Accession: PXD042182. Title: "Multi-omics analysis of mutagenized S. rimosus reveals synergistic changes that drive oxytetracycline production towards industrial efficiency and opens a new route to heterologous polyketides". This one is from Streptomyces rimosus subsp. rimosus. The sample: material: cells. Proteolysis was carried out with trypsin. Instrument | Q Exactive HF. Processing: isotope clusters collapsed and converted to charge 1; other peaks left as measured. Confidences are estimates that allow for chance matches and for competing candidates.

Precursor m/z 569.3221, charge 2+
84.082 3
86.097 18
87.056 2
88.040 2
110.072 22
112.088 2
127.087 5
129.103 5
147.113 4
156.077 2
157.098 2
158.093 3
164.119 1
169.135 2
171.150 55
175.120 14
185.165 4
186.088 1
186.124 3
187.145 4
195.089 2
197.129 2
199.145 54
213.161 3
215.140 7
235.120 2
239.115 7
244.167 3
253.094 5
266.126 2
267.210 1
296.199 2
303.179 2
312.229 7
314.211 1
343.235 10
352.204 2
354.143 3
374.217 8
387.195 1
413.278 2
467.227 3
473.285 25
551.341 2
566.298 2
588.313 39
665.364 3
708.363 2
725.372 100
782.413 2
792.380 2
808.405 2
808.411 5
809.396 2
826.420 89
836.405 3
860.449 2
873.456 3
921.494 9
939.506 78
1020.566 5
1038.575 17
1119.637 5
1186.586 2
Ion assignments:
  175.120 y(1) +R
  303.179 y(2) +Q
  374.217 y(3) +A
  473.285 y(4) +V
  588.313 y(5) +D
  725.372 y(6) +H
  826.420 y(7) +T
  939.506 y(8) +L
  1038.575 y(9) +V
  199.145 b(2) +VV
  312.229 b(3) +L
  413.278 b(4) +T
  665.364 b(6) +HD
  158.093 y(1)-NH3
  808.405 y(7)-H2O
  809.396 y(7)-NH3
  921.494 y(8)-H2O
  1020.566 y(9)-H2O
  171.150 a(2)
  185.165 int. VL-CO
  187.145 int. LT-CO
  197.129 int. LT-H2O
  213.161 int. VL
  215.140 int. LT
  239.115 int. TH
  253.094 int. HD
  296.199 int. VLT-H2O
  314.211 int. VLT
  354.143 int. THD
  467.227 int. LTHD
  86.097 imm(L/I)
  88.040 imm(D)
  110.072 imm(H)
  112.088 imm(R-NH3)
Match: VVLTHDVAQR
Estimated confidence: very strong, 99%
Other candidates: none
Modified residues: none; Molecular formula: C49H84N16O15; Monoisotopic mass: 1136.6302 Da; Mass error: -0.5 ppm; Bond coverage: 9 of 9; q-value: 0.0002; Protein: PhoH-like protein (ybeZ1, A0ABY3Z0P5); Position in protein: 381-390; Observed mass: 1136.630 Da; Residues the ladder does not order: none